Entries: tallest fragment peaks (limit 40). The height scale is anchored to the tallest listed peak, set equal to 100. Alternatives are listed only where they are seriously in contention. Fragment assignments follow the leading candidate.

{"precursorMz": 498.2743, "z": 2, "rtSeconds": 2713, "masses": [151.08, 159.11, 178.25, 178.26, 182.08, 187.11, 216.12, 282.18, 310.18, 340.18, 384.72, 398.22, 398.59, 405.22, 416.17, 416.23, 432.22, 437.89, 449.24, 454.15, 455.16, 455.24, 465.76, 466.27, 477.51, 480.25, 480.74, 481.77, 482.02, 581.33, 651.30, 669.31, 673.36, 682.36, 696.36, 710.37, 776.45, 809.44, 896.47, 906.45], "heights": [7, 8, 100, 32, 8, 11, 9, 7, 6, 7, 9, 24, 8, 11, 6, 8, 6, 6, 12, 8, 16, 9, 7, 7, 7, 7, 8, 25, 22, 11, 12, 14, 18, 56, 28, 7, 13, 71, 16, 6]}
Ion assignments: 581.33 = y5, 696.36 = y6, 809.44 = y7, 405.22 = y7^2, 896.47 = y8, 187.11 = b2, 282.18 = b3-H2O, 159.11 = a2
Assignment: VSLDYAISK, firm
Error: +0.5 ppm; Matched intensity: 25%; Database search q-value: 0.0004; Stretches of unproven order: Y5-K9

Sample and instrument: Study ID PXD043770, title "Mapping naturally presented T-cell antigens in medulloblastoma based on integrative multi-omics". The sample analysed here came from Homo sapiens. Sample details: material: brain tumor tissue; clinical group: medulloblastoma; extract: HLA class I immunoprecipitation (W6/32). No protease was added before measurement. How were the spectra acquired? On Orbitrap Fusion Lumos, using CID.